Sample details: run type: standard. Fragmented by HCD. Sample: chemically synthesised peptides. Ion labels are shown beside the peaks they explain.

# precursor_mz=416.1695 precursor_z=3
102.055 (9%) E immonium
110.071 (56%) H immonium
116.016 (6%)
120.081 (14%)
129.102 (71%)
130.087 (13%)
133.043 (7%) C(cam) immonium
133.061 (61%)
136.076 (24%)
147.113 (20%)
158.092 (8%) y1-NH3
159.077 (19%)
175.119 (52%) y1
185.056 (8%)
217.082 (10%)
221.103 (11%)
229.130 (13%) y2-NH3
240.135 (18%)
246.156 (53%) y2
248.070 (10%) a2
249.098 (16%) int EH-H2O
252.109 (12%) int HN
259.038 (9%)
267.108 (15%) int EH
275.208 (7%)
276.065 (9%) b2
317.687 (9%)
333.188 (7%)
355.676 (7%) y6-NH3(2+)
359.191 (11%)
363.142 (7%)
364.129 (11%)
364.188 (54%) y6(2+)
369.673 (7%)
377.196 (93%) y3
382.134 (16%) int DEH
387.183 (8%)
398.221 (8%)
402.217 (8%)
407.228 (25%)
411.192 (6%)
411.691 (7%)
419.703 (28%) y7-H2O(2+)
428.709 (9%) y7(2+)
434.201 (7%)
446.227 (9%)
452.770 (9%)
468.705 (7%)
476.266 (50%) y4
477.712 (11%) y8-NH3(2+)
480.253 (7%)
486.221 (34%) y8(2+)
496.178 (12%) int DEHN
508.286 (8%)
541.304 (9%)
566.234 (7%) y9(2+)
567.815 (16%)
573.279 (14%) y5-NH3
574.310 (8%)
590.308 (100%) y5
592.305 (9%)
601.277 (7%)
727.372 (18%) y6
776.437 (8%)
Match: DC(cam)DEHNVMAR
Conf.: confident, 99%
Modified residues: carbamidomethylation on C2 | Formula: C47H75N17O19S2 | Monoisotopic mass: 1245.4867 Da | Matched intensity: 58% | Bonds covered: 9 of 9 | Precursor neutral mass: 1245.487 Da | Order taken from the database: none